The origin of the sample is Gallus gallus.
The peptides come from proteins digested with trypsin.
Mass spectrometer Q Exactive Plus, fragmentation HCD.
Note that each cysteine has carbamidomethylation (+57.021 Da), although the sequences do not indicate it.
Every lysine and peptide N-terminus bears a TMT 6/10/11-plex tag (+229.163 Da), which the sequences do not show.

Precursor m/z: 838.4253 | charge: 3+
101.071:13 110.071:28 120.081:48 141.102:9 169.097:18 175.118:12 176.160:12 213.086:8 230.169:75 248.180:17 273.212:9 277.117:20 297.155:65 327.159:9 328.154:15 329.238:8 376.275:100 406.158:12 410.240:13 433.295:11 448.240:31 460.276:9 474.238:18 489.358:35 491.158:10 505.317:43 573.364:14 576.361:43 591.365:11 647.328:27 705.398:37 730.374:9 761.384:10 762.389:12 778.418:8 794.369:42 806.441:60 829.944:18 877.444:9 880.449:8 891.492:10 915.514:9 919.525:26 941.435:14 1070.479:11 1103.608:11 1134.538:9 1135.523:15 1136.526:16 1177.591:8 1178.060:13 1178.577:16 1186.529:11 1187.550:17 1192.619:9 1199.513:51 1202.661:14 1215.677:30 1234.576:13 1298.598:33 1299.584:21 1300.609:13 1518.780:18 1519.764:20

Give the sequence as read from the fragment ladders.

Neutral mass 2512.254 Da (precursor m/z 838.4253, 3+).

In the y series, reading runs from the C-terminus and begins at water plus a proton (19.018):
y1 376.275: +357.257 = K(+229.16)
y2 505.317: +129.042 = E
y3 576.361: +71.044 = A
y4 705.398: +129.037 = E
y5 806.441: +101.043 = T
y6 919.525: +113.084 = L/I
y ion 1215.677: +296.152 = a gap that this step does not resolve
The gap from the last y ion to the whole peptide (MH+) is 1297.58, which corresponds to a gap that this step does not resolve

b fragments, read from the N-terminus, starting with one proton (1.007):
b ion 448.240: +447.233 = a gap, perhaps A + M(+15.99), or M + S, after taking off the terminal +229.16
b ion 647.328: +199.088 = a gap, perhaps A + Q
b ion 794.369: +147.041 = M(+15.99)
b ion 941.435: +147.066 = F
b ion 1070.479: +129.044 = E
b ion 1199.513: +129.034 = E
b ion 1298.598: +99.085 = V

That gives (447.233 Da)(199.088 Da)M(+15.99)FEEV(296.152 Da)LTEAEK; these steps do not settle the rest. Each L may be isoleucine.

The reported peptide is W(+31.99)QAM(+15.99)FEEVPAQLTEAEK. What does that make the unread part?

447.233 Da is (+229.16)-W(+31.99), whose residues add up to 447.232.
199.088 Da is QA, whose residues add up to 199.096.
296.152 Da is PAQ, whose residues add up to 296.148.
Peptide mass: 2512.256 Da (calculated).

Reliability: 0.90
Ion assignments: 101.071 -> imm. Q | 120.081 -> imm. F | 141.102 -> int PA-28 | 169.097 -> int PA | 230.169 -> whole tag | 277.117 -> int FE | 297.155 -> int PAQ | 376.275 -> y1 | 406.158 -> int FEE | 410.240 -> int PAQL | 448.240 -> b1 | 460.276 -> y6^2 | 505.317 -> y2 | 576.361 -> y3 | 647.328 -> b3 | 705.398 -> y4 | 730.374 -> b4-64 | 778.418 -> y12-17^2 | 794.369 -> b4 | 806.441 -> y5 | 877.444 -> b5-64 | 919.525 -> y6 | 941.435 -> b5 | 1070.479 -> b6 | 1135.523 -> b7-64 | 1136.526 -> b7-64 M+1 | 1199.513 -> b7 | 1215.677 -> y9 | 1298.598 -> b8